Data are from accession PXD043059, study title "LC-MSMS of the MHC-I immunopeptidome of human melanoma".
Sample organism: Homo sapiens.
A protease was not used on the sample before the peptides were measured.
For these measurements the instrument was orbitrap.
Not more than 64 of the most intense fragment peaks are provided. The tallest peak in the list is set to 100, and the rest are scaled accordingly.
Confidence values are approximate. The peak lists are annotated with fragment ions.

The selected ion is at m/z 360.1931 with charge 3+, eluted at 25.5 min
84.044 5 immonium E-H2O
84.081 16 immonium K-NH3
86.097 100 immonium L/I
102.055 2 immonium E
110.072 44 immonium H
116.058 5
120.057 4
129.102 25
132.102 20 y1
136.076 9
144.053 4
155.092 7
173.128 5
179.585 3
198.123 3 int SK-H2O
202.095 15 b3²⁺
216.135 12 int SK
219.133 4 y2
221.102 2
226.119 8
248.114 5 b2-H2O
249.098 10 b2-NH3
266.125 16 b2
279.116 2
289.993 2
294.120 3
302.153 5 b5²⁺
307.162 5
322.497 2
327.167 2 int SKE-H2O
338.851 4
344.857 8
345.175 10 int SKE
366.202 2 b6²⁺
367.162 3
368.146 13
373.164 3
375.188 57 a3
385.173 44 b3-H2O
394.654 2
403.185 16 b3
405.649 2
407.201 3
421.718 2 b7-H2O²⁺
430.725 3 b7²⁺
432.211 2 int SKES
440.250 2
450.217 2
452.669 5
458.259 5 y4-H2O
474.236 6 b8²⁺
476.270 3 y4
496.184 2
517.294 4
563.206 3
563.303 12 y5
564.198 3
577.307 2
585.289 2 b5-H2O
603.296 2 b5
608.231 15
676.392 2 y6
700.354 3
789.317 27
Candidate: HQHLSKESL (confidence 0.99)
Modifications: none
Formula: C46H75N15O15
Calculated mass: 1077.5567 Da
Mass error: +0.7 ppm
Explained intensity: 69%
Bonds covered: 7 of 8
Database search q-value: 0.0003
Residues the ladder does not order: H1-Q2